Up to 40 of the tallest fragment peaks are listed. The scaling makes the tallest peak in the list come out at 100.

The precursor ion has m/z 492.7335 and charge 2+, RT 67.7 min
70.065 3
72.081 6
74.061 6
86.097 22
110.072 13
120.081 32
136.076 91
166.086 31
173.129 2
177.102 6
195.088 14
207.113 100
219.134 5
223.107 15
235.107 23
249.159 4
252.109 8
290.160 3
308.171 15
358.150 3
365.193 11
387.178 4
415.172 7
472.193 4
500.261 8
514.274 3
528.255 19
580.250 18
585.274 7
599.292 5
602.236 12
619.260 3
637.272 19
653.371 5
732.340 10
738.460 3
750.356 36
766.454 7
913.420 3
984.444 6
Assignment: AYLGHGYGF
Match confidence: 0.99
Next best: n/a
Modifications: none; Chemical formula: C48H61N11O12; Precursor mass error: +2.4 ppm; Intensity explained: 78%; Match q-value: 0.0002; Species: Homo sapiens; Order not fixed by the main ion series: H5-G6
Fragment annotation: y1 at 166.09, y2 at 223.11, y5 at 580.25, y6 at 637.27, y7 at 750.36, y8 at 913.42, b2 at 235.11, b6 at 599.29, a2 at 207.11, int GH at 195.09, int GHG at 252.11, int LGH at 308.17, int HGY at 358.15, int LGHG at 365.19, int GHGY at 415.17, L/I immonium at 86.10, H immonium at 110.07, F immonium at 120.08, Y immonium at 136.08

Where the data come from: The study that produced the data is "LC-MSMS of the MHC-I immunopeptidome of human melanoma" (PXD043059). This one is from Homo sapiens. Sample conditions: extract: MHC class I immunoprecipitated peptides. No digest: the peptides were measured without adding a protease. The instrument used was orbitrap.